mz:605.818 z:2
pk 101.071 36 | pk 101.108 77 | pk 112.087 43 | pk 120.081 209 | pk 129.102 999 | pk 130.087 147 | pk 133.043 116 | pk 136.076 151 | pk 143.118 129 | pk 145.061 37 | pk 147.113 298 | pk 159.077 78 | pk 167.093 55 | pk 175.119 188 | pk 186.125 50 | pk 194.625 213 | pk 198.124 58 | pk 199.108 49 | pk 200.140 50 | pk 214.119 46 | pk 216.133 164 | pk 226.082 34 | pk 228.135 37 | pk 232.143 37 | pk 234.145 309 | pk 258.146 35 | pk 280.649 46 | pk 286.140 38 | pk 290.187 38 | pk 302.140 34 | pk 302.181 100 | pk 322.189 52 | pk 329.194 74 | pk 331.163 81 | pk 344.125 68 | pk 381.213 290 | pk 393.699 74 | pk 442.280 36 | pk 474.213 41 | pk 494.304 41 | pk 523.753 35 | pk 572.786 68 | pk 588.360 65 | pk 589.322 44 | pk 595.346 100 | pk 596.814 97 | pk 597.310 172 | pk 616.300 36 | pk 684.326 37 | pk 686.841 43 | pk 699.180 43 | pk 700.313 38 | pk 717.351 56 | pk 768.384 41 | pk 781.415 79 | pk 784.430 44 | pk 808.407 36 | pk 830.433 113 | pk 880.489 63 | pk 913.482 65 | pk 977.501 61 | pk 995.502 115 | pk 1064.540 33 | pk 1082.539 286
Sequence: KSDVE[Carbamidomethyl]TIFSK
Probability: 0.90
Close rivals: none
PTMs: carbamidomethylation on E5
Molecular formula: C53H87N13O19
Bond coverage: 9 of 9
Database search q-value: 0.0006
Protein match: RNA-binding protein Raly (RALY, Q9UKM9)
Taxon: Homo sapiens
Residues whose order the peaks leave open: none
Marked peaks: 129.10 = y1-18, 234.15 = y2, 147.11 = y1, 381.21 = y3, 1082.54 = y9, 120.08 = imm F, 597.31 = precursor-17^2+, 216.13 = b2, 130.09 = y1-17, 995.50 = y8, 830.43 = b7, 595.35 = y5, 596.81 = precursor-18^2+, 331.16 = b3, 781.42 = y6, 101.11 = a1, 880.49 = y7, 977.50 = b8, 198.12 = b2-18, 717.35 = b6, 199.11 = b2-17, 494.30 = y4, 286.14 = internal VE[Carbamidomethyl], 700.31 = b6-17, 616.30 = b5, 258.15 = internal VE[Carbamidomethyl]-28, 523.75 = b9-18^2+, 1064.54 = b9

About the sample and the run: Taxon: Homo sapiens. Experimental condition: material: CD4+ T helper cells (TH0 culture); treatment: UV crosslinking; extract: oligo-dT RNA interactome capture eluate, RNase treated. The digestion used trypsin. Mass spectrometer Q Exactive HF, fragmentation HCD.